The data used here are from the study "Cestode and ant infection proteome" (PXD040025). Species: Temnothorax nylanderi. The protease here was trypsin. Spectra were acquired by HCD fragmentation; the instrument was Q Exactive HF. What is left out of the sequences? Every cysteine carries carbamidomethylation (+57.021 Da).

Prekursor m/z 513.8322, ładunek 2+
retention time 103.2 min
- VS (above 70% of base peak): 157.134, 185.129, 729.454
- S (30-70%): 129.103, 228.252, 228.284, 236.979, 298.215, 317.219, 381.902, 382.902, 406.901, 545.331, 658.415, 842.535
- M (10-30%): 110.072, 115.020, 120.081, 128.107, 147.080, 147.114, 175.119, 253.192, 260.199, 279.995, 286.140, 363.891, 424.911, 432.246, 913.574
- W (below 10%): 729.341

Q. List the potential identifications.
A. {"LALAILDGLK": "99%"}

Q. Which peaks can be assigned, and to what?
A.
- 147.114: y1
- 260.199: y2
- 317.219: y3
- 432.246: y4
- 545.331: y5
- 658.415: y6
- 729.454: y7
- 842.535: y8
- 913.574: y9
- 185.129: b2
- 298.215: b3
- 129.103: y1-H2O
- 157.134: a2
- 286.140: internal LDG

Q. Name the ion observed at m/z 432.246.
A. m/z 432.246 corresponds to y4, i.e. the last 4 residues (DGLK), charge 1+.

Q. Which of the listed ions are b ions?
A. b2 and b3.